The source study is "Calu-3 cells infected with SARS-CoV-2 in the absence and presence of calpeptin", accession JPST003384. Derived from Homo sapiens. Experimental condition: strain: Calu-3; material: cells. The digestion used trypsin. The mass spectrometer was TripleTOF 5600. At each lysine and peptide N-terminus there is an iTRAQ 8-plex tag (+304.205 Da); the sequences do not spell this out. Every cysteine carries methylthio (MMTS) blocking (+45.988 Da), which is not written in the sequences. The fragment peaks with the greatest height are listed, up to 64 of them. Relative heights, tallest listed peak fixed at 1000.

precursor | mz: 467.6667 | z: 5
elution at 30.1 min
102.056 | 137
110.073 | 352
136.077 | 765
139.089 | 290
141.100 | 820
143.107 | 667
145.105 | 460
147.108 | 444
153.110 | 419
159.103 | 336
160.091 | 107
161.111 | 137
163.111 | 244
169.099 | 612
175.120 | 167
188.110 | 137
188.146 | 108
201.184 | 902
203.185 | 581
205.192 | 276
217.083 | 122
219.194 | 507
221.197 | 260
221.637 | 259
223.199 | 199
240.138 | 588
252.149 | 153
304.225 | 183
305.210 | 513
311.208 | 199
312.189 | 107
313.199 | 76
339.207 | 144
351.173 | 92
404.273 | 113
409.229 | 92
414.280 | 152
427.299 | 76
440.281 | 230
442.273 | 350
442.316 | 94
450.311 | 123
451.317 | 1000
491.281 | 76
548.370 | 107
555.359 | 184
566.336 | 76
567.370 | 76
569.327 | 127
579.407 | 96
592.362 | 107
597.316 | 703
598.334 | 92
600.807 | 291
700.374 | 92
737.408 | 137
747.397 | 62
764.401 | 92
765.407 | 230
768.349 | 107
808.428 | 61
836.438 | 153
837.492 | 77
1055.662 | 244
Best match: YEPAAVSEQGDKK
P(correct): 99%
Molecular formula: C82[13C]21H168N25[15N]3O32
Share of listed intensity explained: 26%
Cleavages seen: 7 of 12
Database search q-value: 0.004
From protein: Sodium/potassium-transporting ATPase subunit alpha-1 (ATP1A1, P05023)
Location: 10-22
Species: Homo sapiens
Order not fixed by the main ion series: Y1-E2, P3-A4, V6-E8, G10-D11
Explained peaks: {"imm Y": 136.077, "intact tag": 305.210, "a1": 440.281, "y2++": 442.316, "y1": 451.317, "a2": 569.327, "y5++": 592.362, "b2": 597.316, "a4": 737.408, "b4-H2O": 747.397, "b4": 765.407, "b5": 836.438, "y4": 1055.662}